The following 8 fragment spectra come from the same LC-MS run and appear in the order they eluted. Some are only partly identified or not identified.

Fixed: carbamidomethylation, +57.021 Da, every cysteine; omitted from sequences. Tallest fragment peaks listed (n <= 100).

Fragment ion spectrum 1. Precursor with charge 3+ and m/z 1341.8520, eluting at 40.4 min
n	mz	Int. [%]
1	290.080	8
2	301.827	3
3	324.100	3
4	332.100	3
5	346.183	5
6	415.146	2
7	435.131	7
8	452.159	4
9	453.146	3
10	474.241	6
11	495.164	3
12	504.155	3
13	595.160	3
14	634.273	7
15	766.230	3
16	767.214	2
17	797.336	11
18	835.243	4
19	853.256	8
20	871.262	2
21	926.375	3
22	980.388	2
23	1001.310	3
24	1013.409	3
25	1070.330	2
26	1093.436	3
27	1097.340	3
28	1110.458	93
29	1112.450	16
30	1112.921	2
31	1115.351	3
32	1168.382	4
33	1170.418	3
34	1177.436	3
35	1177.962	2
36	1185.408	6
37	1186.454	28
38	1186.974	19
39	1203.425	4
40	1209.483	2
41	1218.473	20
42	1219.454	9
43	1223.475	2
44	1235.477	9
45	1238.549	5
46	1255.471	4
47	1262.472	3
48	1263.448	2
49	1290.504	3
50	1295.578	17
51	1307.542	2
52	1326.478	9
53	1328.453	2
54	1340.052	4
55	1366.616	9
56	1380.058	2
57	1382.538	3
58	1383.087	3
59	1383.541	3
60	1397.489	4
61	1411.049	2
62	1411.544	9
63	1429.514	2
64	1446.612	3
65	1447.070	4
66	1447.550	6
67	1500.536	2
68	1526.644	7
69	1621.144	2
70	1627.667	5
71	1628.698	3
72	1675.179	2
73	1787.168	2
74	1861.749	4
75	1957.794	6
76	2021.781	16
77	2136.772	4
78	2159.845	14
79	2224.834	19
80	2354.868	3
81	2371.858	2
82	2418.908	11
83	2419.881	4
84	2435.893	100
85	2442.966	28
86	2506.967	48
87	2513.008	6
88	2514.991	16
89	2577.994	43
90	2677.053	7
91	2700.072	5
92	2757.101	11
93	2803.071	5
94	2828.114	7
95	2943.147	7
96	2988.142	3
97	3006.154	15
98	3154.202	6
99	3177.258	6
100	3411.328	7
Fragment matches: {"290.080": "b2", "324.100": "int. CY", "332.100": "int. CGN", "346.183": "y3", "415.146": "int. PDSD", "435.131": "b3-H2O", "452.159": "int. YCGA", "453.146": "b3", "474.241": "y5", "495.164": "int. YCGN", "595.160": "b4-H2O", "634.273": "y6", "766.230": "b6-H2O", "767.214": "b6-NH3", "797.336": "y7", "853.256": "b7-H2O", "871.262": "b7", "926.375": "y8", "1001.310": "b8-NH3", "1013.409": "y9", "1093.436": "y10-NH3", "1110.458": "y10", "1112.450": "y20^2", "1115.351": "b9-NH3", "1185.408": "b10-H2O", "1203.425": "b10", "1209.483": "y22-H2O^2", "1218.473": "y22^2", "1238.549": "y11", "1295.578": "y12", "1366.616": "y13", "1382.538": "y26^2", "1411.049": "y27^2", "1429.514": "b13-NH3", "1446.612": "y28^2", "1500.536": "b14-NH3", "1526.644": "y14", "1627.667": "y15", "1861.749": "y17", "1957.794": "y18-CH4SO", "2021.781": "y18", "2159.845": "y20-CH4SO", "2418.908": "y22-NH3", "2435.893": "y22", "2442.966": "y23-CH4SO", "2506.967": "y23", "2577.994": "y24", "2677.053": "y25", "2803.071": "y27-H2O", "2988.142": "y29-H2O", "3006.154": "y29", "3411.328": "y33"}
Likeliest peptide: ECYCGNSFNAGSVAAPDSDCSM(ox)TCAGKPSEYCGAGNR (high, 99%)
Precursor mass error: +0.3 ppm | Protein match: WSC domain-containing protein (SMACR_04850, A0A8S8ZXU5) | Protein positions: 314-350

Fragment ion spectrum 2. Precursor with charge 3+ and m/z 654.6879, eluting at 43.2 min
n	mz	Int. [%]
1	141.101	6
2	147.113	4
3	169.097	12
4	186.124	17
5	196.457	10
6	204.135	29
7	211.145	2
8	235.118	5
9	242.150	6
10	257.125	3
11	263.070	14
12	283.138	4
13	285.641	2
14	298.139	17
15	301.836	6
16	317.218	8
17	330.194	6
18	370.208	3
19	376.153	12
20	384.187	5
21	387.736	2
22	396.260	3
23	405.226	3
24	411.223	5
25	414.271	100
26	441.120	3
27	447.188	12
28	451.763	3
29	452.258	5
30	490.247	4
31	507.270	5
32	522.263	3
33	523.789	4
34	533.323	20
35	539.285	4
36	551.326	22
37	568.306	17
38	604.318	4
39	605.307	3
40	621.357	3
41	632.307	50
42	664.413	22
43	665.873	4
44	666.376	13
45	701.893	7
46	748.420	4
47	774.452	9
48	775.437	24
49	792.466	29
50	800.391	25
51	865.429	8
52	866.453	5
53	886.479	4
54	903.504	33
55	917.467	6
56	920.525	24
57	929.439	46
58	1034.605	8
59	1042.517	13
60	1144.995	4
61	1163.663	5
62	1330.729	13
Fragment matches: {"147.113": "y1", "169.097": "b2-NH3", "186.124": "b2", "204.135": "y2", "211.145": "int. PL", "235.118": "int. HP", "242.150": "int. LQ", "257.125": "int. QQ", "263.070": "int. DM(ox)", "283.138": "b3-H2O", "298.139": "int. PAE", "317.218": "y3", "370.208": "int. LQQ", "376.153": "int. DM(ox)L", "384.187": "b4-CH4SO", "396.260": "y4-H2O", "405.226": "int. HPLG", "411.223": "int. PAEL", "414.271": "y4", "447.188": "int. DM(ox)LA", "452.258": "y8-NH3^2", "507.270": "int. QQIH", "539.285": "int. PAELQ", "551.326": "y5", "568.306": "b6-CH4SO", "632.307": "b6", "664.413": "y6", "665.873": "y12^2", "775.437": "y7-NH3", "792.466": "y7", "800.391": "b8", "903.504": "y8-NH3", "920.525": "y8", "929.439": "b9", "1042.517": "b10", "1330.729": "y12"}
Likeliest peptide: GKDM(ox)LAPAELQQIHPLGK (high, 99%)
Precursor mass error: +0.7 ppm | Protein match: Glutathione S-transferase (SMACR_02072, A0A8S8ZVH0) | Protein positions: 42-59

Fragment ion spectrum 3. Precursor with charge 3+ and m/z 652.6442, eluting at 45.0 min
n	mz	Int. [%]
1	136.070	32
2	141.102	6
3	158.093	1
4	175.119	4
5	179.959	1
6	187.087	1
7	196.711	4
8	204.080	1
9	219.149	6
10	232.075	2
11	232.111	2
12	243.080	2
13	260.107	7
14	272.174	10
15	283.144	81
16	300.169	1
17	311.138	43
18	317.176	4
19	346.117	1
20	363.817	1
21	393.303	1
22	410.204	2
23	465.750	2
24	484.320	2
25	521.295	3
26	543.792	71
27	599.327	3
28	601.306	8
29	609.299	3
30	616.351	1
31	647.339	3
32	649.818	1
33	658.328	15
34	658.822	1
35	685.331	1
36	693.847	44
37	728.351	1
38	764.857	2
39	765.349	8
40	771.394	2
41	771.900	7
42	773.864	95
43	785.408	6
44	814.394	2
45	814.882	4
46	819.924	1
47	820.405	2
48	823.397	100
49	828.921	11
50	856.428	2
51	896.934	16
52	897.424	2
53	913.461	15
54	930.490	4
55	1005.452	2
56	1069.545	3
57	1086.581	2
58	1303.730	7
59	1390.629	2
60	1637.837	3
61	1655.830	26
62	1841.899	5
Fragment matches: {"158.093": "y1-NH3", "175.119": "y1", "204.080": "int. CA-CO", "232.075": "int. CA", "232.111": "int. VC-CO", "260.107": "int. VC", "272.174": "y2", "283.144": "a2", "300.169": "y5-NH3^2", "311.138": "b2", "346.117": "int. CAN", "410.204": "b3", "465.750": "y8^2", "543.792": "y10^2", "599.327": "y5-NH3", "601.306": "y11^2", "616.351": "y5", "649.818": "y12-NH3^2", "658.328": "y12^2", "685.331": "y13-NH3^2", "693.847": "y13^2", "764.857": "y14-H2O^2", "765.349": "y14-NH3^2", "773.864": "y14^2", "785.408": "y6-NH3", "814.394": "y15-H2O^2", "814.882": "y15-NH3^2", "823.397": "y15^2", "896.934": "y16^2", "913.461": "y8-NH3", "930.490": "y8", "1069.545": "y10-NH3", "1086.581": "y10"}
Likeliest peptide: YFVCANDGVGAWSTRPR (high, 99%)
Precursor mass error: -0.0 ppm | Protein match: Protein phosphatase (SMACR_04268, A0A8S9A0T5) | Protein positions: 195-211

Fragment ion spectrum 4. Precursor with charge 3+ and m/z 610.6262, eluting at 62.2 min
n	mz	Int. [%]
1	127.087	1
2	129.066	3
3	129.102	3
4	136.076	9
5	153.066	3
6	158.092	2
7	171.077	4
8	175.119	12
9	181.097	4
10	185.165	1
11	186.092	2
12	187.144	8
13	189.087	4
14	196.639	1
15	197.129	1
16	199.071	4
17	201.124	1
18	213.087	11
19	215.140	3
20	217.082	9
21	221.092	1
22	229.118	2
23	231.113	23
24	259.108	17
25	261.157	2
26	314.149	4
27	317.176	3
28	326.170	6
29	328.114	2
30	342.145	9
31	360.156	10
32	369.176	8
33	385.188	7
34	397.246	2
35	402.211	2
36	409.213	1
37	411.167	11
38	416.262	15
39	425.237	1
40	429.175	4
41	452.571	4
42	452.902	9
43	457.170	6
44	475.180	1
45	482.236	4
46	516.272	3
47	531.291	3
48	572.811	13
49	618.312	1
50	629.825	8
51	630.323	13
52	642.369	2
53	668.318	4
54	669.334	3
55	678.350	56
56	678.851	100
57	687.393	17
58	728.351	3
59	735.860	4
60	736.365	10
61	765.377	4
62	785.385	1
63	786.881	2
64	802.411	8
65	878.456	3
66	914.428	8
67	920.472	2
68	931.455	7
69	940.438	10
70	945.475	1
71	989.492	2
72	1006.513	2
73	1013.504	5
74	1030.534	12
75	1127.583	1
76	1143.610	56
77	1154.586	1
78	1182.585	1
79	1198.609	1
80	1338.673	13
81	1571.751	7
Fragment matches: {"158.092": "y1-NH3", "175.119": "y1", "189.087": "int. TD-CO", "199.071": "int. TD-H2O", "201.124": "int. DL-CO", "213.087": "int. DP", "217.082": "int. TD", "229.118": "int. DL", "231.113": "a2", "259.108": "b2", "326.170": "int. PDL", "328.114": "int. DPD", "342.145": "b3-H2O", "360.156": "b3", "416.262": "y3", "425.237": "int. PDLV", "457.170": "b4-H2O", "475.180": "b4", "531.291": "y4", "629.825": "y10^2", "669.334": "y11-H2O^2", "678.350": "y11^2", "687.393": "y5", "735.860": "y12^2", "785.385": "y6-NH3", "802.411": "y6", "914.428": "y7-NH3", "931.455": "y7", "1013.504": "y8-NH3", "1030.534": "y8", "1143.610": "y9", "1338.673": "y11-NH3", "1571.751": "y13"}
Likeliest peptide: (pyro)-QFTDPDLVEDRDQLR (high, 99%)
Precursor mass error: -1.3 ppm | Protein match: V-type proton ATPase subunit H (SMACR_04272, A0A8S9A232) | Protein positions: 336-350

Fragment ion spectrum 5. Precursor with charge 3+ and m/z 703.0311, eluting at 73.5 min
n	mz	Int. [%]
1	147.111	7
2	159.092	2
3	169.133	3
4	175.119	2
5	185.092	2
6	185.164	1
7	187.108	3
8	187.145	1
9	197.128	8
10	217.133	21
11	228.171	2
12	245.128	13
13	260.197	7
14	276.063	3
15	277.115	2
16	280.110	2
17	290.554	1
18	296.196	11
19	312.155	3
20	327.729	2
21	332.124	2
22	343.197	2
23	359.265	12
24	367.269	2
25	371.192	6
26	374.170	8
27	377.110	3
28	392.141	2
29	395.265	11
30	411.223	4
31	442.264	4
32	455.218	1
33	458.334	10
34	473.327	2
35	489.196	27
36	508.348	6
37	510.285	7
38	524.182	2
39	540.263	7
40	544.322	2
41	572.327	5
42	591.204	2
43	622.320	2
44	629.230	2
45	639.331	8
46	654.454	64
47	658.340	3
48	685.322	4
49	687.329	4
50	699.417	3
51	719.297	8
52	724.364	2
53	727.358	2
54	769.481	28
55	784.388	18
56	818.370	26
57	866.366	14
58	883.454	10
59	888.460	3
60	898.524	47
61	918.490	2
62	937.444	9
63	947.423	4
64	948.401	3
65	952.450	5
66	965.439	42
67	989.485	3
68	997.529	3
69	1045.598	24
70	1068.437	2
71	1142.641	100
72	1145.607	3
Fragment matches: {"147.111": "y1", "169.133": "int. PV-CO", "197.128": "int. PV", "217.133": "int. FP-CO", "228.171": "b2", "245.128": "int. FP", "260.197": "y2", "276.063": "int. DC", "277.115": "int. FE", "296.196": "int. PVV", "312.155": "int. DPV", "327.729": "y6^2", "343.197": "b3", "359.265": "y3", "374.170": "int. PFE", "377.110": "int. TDC", "395.265": "int. PVVV", "411.223": "int. DPVV", "442.264": "b4", "458.334": "y4", "489.196": "int. PFED", "508.348": "int. PVVVI", "524.182": "int. TDCF", "654.454": "y6", "658.340": "b6", "685.322": "int. PFEDPV", "769.481": "y7", "818.370": "b7", "898.524": "y8", "937.444": "a8", "947.423": "b8-H2O", "965.439": "b8", "1045.598": "y9", "1142.641": "y10"}
Likeliest peptide: VKDVTDCFPFEDPVVVIK (high, 99%)
Precursor mass error: +0.4 ppm | Protein match: 5'-nucleotidase (SMACR_07294, A0A8S8ZNS7) | Protein positions: 390-407

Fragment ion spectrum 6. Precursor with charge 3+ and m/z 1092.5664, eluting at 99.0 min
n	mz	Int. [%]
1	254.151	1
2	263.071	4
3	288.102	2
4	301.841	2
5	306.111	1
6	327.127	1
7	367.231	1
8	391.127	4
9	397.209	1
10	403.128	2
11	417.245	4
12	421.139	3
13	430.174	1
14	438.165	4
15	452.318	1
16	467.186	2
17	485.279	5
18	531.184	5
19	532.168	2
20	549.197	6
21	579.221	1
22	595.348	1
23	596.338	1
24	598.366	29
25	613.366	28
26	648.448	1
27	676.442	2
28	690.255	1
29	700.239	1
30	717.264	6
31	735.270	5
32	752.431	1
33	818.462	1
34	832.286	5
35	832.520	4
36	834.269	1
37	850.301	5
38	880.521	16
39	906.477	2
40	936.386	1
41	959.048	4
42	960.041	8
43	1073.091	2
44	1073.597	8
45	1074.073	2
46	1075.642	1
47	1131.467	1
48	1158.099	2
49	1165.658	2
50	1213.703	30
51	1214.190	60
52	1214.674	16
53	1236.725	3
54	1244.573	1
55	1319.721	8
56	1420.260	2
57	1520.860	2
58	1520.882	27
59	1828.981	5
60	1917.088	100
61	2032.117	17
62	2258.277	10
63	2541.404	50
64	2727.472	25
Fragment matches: {"254.151": "int. PGV", "263.071": "int. M(ox)D", "288.102": "b3-H2O", "306.111": "b3", "367.231": "int. IPGV", "391.127": "int. M(ox)DQ", "397.209": "int. DPAL", "403.128": "b4-H2O", "421.139": "b4", "430.174": "int. DQW", "485.279": "y5", "531.184": "b5-H2O", "532.168": "b5-NH3", "549.197": "b5", "598.366": "y6", "717.264": "b6-H2O", "735.270": "b6", "752.431": "y14-NH3^2", "818.462": "y15^2", "832.286": "b7-H2O", "850.301": "b7", "959.048": "y18^2", "1073.091": "y20^2", "1131.467": "b10", "1213.703": "y23^2", "1236.725": "y12", "1244.573": "b11", "1520.882": "y14", "1917.088": "y18", "2032.117": "y19", "2258.277": "y21", "2541.404": "y24", "2727.472": "y25"}
Likeliest peptide: GTM(ox)DQWDPALIDPLADQRPVILTDIPGVGR (fairly high, 90%)
Precursor mass error: +3.6 ppm | Protein match: AB hydrolase-1 domain-containing protein (SMACR_05061, A0A8S8ZRK5) | Protein positions: 46-75

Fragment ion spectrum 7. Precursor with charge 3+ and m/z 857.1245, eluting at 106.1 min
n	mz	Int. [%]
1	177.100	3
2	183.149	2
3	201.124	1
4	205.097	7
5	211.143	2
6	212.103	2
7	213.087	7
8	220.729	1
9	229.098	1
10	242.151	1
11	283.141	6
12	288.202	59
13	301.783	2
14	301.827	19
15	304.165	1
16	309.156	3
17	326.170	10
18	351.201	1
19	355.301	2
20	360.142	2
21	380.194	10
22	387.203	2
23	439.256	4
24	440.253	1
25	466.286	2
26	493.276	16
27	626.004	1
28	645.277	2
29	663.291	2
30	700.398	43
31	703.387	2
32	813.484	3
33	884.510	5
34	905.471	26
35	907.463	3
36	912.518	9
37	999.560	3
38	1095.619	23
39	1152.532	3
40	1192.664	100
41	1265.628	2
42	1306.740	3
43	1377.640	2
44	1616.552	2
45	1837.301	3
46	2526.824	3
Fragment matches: {"177.100": "a2", "183.149": "int. LP-CO", "201.124": "int. VT", "205.097": "b2", "211.143": "int. LP", "212.103": "int. PN", "213.087": "int. PD", "283.141": "int. PNA", "288.202": "y2", "304.165": "b3", "309.156": "int. PPN", "326.170": "int. PDL", "360.142": "int. TEE", "380.194": "int. PPNA", "387.203": "b4-H2O", "439.256": "int. PDLL", "493.276": "int. PPNAL", "645.277": "b6-H2O", "663.291": "b6", "700.398": "y6", "813.484": "y7", "884.510": "y8", "1095.619": "y10", "1192.664": "y11"}
Likeliest peptide: GFVTEEYPDLLLPPNALPSIDIR (fairly high, 90%)
Precursor mass error: +1.6 ppm | Protein match: RhoGAP group protein (SMACR_05949, A0A8S8ZW30) | Protein positions: 606-628

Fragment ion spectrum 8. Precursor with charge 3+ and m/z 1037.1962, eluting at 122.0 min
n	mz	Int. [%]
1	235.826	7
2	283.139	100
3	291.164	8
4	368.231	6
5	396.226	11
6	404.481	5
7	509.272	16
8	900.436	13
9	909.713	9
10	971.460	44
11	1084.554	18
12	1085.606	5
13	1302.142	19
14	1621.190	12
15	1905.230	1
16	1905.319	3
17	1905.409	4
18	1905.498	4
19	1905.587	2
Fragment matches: {"283.139": "int. PAN", "291.164": "y3", "396.226": "int. PANL", "509.272": "b5", "900.436": "y8", "971.460": "y9", "1084.554": "y10"}
Likeliest peptide: (ac)-APANLPSIFNATSTDIEQLLAAQCHIGSK (low, 60%) / none of these (low, 40%)

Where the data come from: Sample origin: Sordaria macrospora. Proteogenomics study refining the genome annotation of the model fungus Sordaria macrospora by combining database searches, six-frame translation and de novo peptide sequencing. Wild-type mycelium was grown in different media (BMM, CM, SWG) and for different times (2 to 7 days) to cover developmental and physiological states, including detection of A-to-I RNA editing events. Experimental condition: strain: R19027 (wild type); genotype: wild type; genome: PRJNA391581; material: mycelium; time: 7 days; medium: BMM liquid medium; method: trypsin digestion, pH 8. Peptides were produced with trypsin as the protease.